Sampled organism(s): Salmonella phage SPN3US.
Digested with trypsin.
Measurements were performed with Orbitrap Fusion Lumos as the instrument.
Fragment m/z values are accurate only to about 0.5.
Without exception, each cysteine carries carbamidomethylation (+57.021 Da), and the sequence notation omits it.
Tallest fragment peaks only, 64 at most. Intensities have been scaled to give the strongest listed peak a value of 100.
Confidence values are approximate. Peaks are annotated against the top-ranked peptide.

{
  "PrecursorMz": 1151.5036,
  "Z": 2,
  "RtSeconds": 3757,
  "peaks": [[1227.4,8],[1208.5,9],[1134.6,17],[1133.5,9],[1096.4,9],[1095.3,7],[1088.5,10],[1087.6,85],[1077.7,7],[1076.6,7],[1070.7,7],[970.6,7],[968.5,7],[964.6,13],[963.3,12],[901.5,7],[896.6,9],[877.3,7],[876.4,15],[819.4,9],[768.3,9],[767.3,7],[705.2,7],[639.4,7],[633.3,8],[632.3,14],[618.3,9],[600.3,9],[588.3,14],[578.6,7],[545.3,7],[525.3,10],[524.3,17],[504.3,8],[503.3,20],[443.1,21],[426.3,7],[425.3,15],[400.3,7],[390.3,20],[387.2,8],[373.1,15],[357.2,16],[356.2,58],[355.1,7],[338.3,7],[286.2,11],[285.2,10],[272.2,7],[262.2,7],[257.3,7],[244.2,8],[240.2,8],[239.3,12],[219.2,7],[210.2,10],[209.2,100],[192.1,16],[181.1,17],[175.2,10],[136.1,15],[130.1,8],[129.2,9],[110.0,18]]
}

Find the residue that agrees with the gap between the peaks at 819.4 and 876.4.
A gap of 57.0 fits glycine (G), residue mass 57.0.

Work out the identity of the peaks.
[(110.0, "imm(H)"), (136.1, "imm(Y)"), (181.1, "a2+"), (192.1, "b2-NH3+"), (209.2, "b2+"), (338.3, "b3-H2O+"), (356.2, "b3+"), (357.2, "b3+ M+1"), (373.1, "y3-NH3+"), (390.3, "y3+"), (425.3, "b4-H2O+"), (443.1, "b4+"), (503.3, "y4+"), (504.3, "y4+ M+1"), (588.3, "b5-H2O+"), (600.3, "y5-H2O+"), (618.3, "y5+"), (819.4, "y7+"), (876.4, "y8+"), (963.3, "y9+"), (1076.6, "y10+"), (1095.3, "b10+"), (1208.5, "b11-H2O+")]

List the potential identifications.
AHFSYSDSAEMLSGNSDLNEK (near certain)

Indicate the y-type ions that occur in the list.
y3, y4, y5, y7, y8, y9 and y10.